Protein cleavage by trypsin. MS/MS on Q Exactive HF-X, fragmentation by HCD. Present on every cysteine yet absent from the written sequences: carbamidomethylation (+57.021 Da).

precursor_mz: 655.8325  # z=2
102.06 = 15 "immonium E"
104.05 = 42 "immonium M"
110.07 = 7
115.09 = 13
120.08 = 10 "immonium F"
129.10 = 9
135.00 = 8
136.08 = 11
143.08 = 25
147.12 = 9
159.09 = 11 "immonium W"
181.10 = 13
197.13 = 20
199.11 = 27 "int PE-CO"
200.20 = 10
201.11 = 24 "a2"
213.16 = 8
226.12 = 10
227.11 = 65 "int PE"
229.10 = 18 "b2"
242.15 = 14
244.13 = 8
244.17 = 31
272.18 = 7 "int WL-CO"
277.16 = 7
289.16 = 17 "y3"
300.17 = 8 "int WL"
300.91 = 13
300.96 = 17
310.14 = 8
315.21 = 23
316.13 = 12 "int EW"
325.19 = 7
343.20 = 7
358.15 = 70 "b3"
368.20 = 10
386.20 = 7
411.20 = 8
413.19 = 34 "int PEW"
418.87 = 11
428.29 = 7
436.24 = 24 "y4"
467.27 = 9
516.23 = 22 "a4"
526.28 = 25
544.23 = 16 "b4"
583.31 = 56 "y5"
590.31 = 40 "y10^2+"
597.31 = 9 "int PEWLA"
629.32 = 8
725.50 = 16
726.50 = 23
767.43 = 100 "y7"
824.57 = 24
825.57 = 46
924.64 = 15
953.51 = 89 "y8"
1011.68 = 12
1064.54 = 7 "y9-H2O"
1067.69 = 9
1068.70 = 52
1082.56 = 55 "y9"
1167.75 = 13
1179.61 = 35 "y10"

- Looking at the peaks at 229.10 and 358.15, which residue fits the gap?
  The step is 129.05; glutamate (E) has residue mass 129.04 and matches it.

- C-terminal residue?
  Arginine, written R.

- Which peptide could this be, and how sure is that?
  MPEWLAFFGGR (99%)